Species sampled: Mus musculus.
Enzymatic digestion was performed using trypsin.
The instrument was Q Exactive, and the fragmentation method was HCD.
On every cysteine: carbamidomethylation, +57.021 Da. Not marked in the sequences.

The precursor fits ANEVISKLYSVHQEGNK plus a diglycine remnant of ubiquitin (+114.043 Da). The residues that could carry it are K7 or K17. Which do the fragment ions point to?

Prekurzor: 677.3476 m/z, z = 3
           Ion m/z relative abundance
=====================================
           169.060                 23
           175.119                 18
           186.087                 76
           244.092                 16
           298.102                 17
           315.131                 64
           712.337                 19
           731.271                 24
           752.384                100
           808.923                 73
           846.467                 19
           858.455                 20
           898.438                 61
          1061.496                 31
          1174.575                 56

Site = K7; peptide = ANEVISK[GG]LYSVHQEGNK. y8 at 898.438, y9 at 1061.496 and y10 at 1174.575: consistent with K7, not with K17.

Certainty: very high
Peak identities: b2-NH3 at 169.060, b2 at 186.087, int NE at 244.092, b3-NH3 at 298.102, b3 at 315.131, y6 at 712.337, y12 2+ at 752.384, y13 2+ at 808.923, y14 2+ at 858.455, y8 at 898.438, y9 at 1061.496, y10 at 1174.575